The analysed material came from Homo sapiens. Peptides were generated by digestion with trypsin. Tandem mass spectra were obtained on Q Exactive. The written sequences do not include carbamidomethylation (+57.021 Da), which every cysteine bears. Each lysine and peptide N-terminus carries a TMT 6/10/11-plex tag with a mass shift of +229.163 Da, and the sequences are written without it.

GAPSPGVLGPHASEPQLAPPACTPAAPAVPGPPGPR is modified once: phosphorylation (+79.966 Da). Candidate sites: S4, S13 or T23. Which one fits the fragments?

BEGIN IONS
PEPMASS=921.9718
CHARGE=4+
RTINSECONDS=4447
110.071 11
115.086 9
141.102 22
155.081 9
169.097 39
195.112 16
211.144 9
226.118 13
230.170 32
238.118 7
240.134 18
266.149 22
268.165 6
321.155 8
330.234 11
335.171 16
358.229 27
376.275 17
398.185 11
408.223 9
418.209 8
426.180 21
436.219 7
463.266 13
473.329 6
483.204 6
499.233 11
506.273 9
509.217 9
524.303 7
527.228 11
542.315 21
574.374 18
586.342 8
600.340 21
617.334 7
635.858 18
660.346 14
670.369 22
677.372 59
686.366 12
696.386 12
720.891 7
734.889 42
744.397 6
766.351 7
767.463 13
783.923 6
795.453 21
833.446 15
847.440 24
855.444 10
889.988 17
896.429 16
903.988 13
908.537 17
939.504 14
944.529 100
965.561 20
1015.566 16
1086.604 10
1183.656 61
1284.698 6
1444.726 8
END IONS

Modified at S13: GAPSPGVLGPHAS[Phospho]EPQLAPPACTPAAPAVPGPPGPR. The ions b4+ at 542.315, b11++ at 600.340 and b7+ at 795.453 fit S13 and not S4. Localization to S13 is in line with y18++ at 855.444, b16++ at 896.429 and y15+ at 1444.726; localization to T23 is not.

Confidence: 99%
What each peak is: 944.53 -> y10+, 1183.66 -> y13+, 677.37 -> y7+, 734.89 -> b14-H3PO4++, 169.10 -> internal-AP, 230.17 -> cleaved tag, 358.23 -> b2+, 847.44 -> b16-H3PO4++, 141.10 -> internal-AP-CO, 266.15 -> internal-APP, 670.37 -> b13-H3PO4++, 600.34 -> b11++, 426.18 -> internal-PPAC, 542.32 -> b4+, 795.45 -> b7+, 965.56 -> b9+, 240.13 -> internal-PAA, 635.86 -> b12++, 908.54 -> b8+, 896.43 -> b16++, 195.11 -> internal-PP, 1015.57 -> y11+, 939.50 -> b18-H3PO4++, 660.35 -> y7-NH3+, 903.99 -> b17-H3PO4++, 767.46 -> a7+, 226.12 -> internal-PQ, 696.39 -> b6+, 110.07 -> Imm-H, 330.23 -> a2+, 527.23 -> internal-PPACT, 855.44 -> y18++, 1086.60 -> y12+, 155.08 -> internal-PG, 506.27 -> y5-NH3+, 408.22 -> internal-PAAPA, 1444.73 -> y15+, 524.30 -> b4-H2O+, 1284.70 -> y14+, 268.17 -> internal-LGP